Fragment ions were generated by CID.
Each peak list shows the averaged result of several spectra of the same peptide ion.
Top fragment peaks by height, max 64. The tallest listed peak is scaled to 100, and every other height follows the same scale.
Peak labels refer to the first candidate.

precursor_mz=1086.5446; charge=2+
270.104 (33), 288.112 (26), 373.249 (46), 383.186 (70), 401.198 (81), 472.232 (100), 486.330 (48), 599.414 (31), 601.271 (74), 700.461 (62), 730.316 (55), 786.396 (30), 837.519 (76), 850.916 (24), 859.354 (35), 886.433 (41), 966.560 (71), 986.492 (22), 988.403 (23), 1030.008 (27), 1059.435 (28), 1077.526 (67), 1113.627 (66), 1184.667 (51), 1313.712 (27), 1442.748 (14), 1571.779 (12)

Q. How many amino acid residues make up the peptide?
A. 19 residues.

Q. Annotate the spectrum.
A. y3 +VVR = 373.249, y4 +L = 486.330, y5 +L = 599.414, y6 +T = 700.461, y7 +H = 837.519, y8 +E = 966.560, y9 +F = 1113.627, y10 +A = 1184.667, y11 +E = 1313.712, y12 +E = 1442.748, y13 +E = 1571.779, y13²⁺ = 786.396, y14²⁺ +E = 850.916, y15²⁺ +A = 886.433, y17²⁺ +SL = 986.492, y18²⁺ +S = 1030.008, b3 +[Acetyl]-ASS = 288.112, b4 +L = 401.198, b5 +A = 472.232, b6 +E = 601.271, b7 +E = 730.316, b8 +E = 859.354, b9 +E = 988.403, b10 +A = 1059.435, b3-H2O = 270.104, b4-H2O = 383.186, precursor-H2O²⁺ = 1077.526

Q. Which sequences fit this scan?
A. [Acetyl]-ASSLAEEEEAFEHTLLVVR [confident, 99%]

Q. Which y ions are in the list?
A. y3, y4, y5, y6, y7, y8, y9, y10, y11, y12, y13, y14, y15, y17 and y18.